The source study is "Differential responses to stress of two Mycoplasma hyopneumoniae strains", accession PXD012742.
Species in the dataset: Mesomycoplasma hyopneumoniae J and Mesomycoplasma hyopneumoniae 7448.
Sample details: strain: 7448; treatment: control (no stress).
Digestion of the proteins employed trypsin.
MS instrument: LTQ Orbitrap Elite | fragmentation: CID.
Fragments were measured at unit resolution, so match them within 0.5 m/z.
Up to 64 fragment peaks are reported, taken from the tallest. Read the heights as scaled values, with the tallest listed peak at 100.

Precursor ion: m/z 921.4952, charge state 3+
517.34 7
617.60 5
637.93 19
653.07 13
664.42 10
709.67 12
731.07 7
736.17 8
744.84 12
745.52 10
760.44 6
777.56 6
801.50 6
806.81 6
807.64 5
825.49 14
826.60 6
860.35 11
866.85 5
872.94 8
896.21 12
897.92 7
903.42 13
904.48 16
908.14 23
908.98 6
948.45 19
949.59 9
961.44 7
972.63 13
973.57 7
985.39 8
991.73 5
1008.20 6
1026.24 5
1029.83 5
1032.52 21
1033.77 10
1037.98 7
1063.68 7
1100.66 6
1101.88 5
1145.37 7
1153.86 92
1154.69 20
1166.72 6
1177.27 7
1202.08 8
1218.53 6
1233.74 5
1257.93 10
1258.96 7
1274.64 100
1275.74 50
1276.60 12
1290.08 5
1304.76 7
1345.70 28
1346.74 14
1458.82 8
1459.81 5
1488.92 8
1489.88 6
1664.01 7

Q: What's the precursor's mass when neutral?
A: The value is 2761.464 Da, the product of (m/z − 1.00728) and 3.

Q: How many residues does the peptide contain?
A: Its length is 27 residues.

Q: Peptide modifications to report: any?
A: No modifications to list.

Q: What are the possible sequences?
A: AIGSKPASIFKGFLAPNDGMAEQAITK
Confidence in the match: secure
Could also be: none close

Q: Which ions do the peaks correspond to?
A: 637.93: y12^2 | 653.07: b13^2 | 664.42: y13-H2O^2 | 709.67: b14^2 | 744.84: b15^2 | 760.44: y7 | 825.49: b9 | 826.60: b9 iso1 | 860.35: y25^3 | 872.94: b26^3 | 896.21: y17^2 | 908.14: b18^2 | 948.45: y9 | 949.59: y9 iso1 | 972.63: b10 | 973.57: b10 iso1 | 1026.24: y19^2 | 1063.68: y10 | 1100.66: b11 | 1153.86: y22^2 | 1202.08: b24^2 | 1274.64: y12 | 1275.74: y12 iso1 | 1304.76: b13 | 1345.70: y13 | 1346.74: y13 iso1 | 1458.82: y14 | 1459.81: y14 iso1 | 1488.92: b15 | 1489.88: b15 iso1

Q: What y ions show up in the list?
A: y7, y9, y10, y12, y13, y14, y17, y19, y22 and y25.